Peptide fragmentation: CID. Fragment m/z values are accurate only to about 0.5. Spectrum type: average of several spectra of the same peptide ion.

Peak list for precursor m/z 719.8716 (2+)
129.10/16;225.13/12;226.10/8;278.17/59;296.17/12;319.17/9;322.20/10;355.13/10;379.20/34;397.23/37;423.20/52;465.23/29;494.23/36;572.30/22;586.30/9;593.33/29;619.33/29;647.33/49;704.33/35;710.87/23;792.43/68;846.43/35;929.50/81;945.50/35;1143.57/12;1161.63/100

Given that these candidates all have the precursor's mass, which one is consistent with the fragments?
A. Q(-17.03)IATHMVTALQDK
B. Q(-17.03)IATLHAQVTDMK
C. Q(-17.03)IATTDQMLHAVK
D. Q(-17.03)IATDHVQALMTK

Candidate B. The b and y ions that match come to 5 for A, 15 for B, 5 for C and 6 for D.

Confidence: 0.99
Peaks accounted for: 278.17 [y2 +MK], 494.23 [y4 +TD], 593.33 [y5 +V], 792.43 [y7 +AQ], 929.50 [y8 +H], 465.23 [y8++], 1143.57 [y10 +TL], 572.30 [y10++], 225.13 [b2 +Q(-17.03)I], 296.17 [b3 +A], 397.23 [b4 +T], 647.33 [b6 +LH], 846.43 [b8 +AQ], 945.50 [b9 +V], 1161.63 [b11 +TD], 129.10 [y1-H2O], 704.33 [y6-NH3], 379.20 [b4-H2O], 619.33 [a6], 710.87 [precursor-H2O++]